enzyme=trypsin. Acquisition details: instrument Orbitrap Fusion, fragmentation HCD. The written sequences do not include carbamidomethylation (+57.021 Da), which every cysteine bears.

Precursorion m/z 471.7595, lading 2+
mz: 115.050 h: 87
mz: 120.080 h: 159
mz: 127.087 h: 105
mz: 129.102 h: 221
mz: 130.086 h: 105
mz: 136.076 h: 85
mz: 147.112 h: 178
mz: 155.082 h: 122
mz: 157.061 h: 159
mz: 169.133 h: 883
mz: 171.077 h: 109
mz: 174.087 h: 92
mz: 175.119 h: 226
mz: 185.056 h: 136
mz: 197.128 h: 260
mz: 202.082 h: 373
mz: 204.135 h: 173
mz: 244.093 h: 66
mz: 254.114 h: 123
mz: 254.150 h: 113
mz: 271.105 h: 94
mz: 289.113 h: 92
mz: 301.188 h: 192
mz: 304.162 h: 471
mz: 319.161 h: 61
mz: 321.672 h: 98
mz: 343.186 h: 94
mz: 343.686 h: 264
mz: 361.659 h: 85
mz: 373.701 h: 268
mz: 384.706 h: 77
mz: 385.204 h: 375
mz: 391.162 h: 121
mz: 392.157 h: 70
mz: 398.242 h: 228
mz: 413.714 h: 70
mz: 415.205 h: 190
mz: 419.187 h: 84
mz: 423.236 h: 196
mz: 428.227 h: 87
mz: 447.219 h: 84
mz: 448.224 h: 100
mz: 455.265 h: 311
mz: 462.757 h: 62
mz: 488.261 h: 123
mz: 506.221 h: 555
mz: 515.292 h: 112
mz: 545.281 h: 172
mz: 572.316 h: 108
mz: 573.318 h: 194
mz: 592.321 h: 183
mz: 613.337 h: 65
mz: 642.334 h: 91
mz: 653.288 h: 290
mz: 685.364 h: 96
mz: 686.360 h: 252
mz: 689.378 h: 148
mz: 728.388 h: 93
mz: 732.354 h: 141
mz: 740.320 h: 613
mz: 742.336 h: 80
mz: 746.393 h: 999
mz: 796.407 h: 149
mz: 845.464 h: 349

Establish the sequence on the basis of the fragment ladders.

Precursor m/z 471.7595 at 2+ works out to 941.504 Da neutral mass.

y series from the C-terminal end, starting value H2O + H+ (19.018):
y1 147.112: +128.094 = K
y2 204.135: +57.023 = G
y3 301.188: +97.053 = P
y4 398.242: +97.054 = P
y5 455.265: +57.023 = G
y6 592.321: +137.056 = H
y7 689.378: +97.057 = P
y8 746.393: +57.015 = G
y9 845.464: +99.071 = V
Whole peptide (MH+) minus the last y ion: 97.05 = P

In the b series, reading runs from the N-terminus and begins at a proton (1.007):
b2 197.128: +196.121 = a mass that would fit P + V
b3 254.150: +57.022 = G
b5 488.261: +234.111 = a mass that would fit A + Y, or F + S, or H + P
b6 545.281: +57.020 = G
b7 642.334: +97.053 = P
b9 796.407: +154.073 = a mass that would fit G + P
Gap between the last b ion and the whole peptide (MH+, less water): 128.09 = K

The matched peptide is PVGPHGPPGK, calculated mass 941.508 Da.

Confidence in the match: 0.99
Peak identities:
internal-GP-CO: 127.087
y1-H2O+: 129.102
y1-NH3+: 130.086
y1+: 147.112
internal-GP: 155.082
a2+: 169.133
b2+: 197.128
y2+: 204.135
b3+: 254.150
y3+: 301.188
b7++: 321.672
y8++: 373.701
y4+: 398.242
y9++: 423.236
y5+: 455.265
parent-H2O++: 462.757
b5+: 488.261
b6+: 545.281
y6+: 592.321
b7+: 642.334
y7+: 689.378
y8+: 746.393
b9+: 796.407
y9+: 845.464